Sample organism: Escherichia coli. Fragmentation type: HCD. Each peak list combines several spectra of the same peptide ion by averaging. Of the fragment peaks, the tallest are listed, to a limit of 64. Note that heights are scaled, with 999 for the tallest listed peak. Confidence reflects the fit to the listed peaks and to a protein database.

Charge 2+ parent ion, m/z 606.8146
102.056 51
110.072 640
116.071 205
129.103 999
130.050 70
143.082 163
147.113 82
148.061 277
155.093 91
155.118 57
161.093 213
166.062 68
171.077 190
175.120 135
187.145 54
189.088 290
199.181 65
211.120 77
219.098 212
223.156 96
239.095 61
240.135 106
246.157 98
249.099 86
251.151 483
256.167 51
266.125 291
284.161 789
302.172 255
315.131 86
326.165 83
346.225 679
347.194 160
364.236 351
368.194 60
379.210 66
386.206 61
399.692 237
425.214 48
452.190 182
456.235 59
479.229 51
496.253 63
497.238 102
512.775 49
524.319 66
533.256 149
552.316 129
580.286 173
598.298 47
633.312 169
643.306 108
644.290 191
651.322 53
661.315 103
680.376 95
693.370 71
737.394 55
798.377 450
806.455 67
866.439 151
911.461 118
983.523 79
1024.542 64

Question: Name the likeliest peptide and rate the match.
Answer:
1. STLIHQGEKAE [99%]

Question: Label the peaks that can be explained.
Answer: [(102.056, "imm E"), (110.072, "imm H"), (130.050, "y1-H2O+"), (148.061, "y1+"), (161.093, "a2+"), (171.077, "b2-H2O+"), (189.088, "b2+"), (219.098, "y2+"), (223.156, "IH-CO internal"), (251.151, "IH internal"), (266.125, "HQ internal"), (284.161, "b3-H2O+"), (302.172, "b3+"), (315.131, "QGE internal"), (347.194, "y3+"), (364.236, "LIH internal"), (379.210, "IHQ internal"), (386.206, "GEKA internal"), (399.692, "y7++"), (425.214, "b8-NH3++"), (452.190, "HQGE internal"), (456.235, "y8++"), (512.775, "y9++"), (524.319, "a5+"), (533.256, "y5+"), (552.316, "b5+"), (598.298, "prec-NH3++"), (643.306, "y6-H2O+"), (644.290, "y6-NH3+"), (661.315, "y6+"), (680.376, "b6+"), (737.394, "b7+"), (798.377, "y7+"), (866.439, "b8+"), (911.461, "y8+"), (1024.542, "y9+")]